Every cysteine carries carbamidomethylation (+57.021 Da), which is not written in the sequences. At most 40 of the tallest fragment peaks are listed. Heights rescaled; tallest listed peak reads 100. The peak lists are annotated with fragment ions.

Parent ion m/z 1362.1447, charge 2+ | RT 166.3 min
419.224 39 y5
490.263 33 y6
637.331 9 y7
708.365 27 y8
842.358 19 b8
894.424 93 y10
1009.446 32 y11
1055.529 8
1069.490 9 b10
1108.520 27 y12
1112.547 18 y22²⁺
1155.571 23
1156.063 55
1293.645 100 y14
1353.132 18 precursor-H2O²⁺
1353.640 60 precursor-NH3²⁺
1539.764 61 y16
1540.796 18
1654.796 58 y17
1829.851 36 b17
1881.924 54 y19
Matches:
1) AAQNDDQVNIDFVGKVDGEAFAGGSAK (confidence 90%)
Chemical formula: C116H179N33O43
Theoretical neutral mass: 2722.2835 Da
Precursor error: -3.2 ppm
Explained intensity: 87%
Bond coverage: 12 of 26

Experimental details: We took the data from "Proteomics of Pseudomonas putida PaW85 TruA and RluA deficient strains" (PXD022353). The sample analysed here came from Pseudomonas putida KT2440. Conditions of this sample: strain: PaW85 (KT2440 isogenic); material: whole cells; genotype: rluA deletion; medium: M9 glucose + casamino acids; time: mid-log phase. Proteins were proteolysed with trypsin. Run on LTQ Orbitrap XL.